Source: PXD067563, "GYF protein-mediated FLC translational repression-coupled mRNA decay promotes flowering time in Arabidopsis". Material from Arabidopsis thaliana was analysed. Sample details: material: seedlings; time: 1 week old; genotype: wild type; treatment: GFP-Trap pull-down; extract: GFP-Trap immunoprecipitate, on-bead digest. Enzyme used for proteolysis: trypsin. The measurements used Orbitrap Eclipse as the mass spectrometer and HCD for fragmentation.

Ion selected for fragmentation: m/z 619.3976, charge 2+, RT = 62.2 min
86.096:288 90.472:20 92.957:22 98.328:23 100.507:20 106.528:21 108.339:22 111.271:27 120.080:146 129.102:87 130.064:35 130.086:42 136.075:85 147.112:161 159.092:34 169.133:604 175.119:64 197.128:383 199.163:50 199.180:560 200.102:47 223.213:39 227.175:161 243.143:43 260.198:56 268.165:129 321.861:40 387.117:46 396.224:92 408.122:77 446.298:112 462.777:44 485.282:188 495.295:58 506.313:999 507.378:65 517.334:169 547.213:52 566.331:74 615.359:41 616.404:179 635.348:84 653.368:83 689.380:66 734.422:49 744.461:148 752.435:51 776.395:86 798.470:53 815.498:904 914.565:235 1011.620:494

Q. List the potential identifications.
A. LIPVAQVASVIK (prob. 0.99)

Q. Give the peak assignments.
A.
86.096  imm(L/I)
129.102  y1-H2O
130.086  y1-NH3
147.112  y1
169.133  int. PV-CO
197.128  int. PV
199.180  a2
200.102  int. AQ
227.175  b2
260.198  y2
268.165  int. PVA
396.224  int. PVAQ
446.298  y4
495.295  int. PVAQV
506.313  y10 2+
517.334  y5
566.331  int. PVAQVA
616.404  y6
744.461  y7
798.470  y8-NH3
815.498  y8
914.565  y9
1011.620  y10

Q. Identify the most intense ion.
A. The m/z 506.313 peak is y10 2+, meaning the last 10 residues (PVAQVASVIK), charge 2+.

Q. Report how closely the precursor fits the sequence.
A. The theoretical m/z is 619.3976, which gives an error of +0.1 ppm.

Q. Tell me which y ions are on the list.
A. y1, y2, y4, y5, y6, y7, y8, y9 and y10.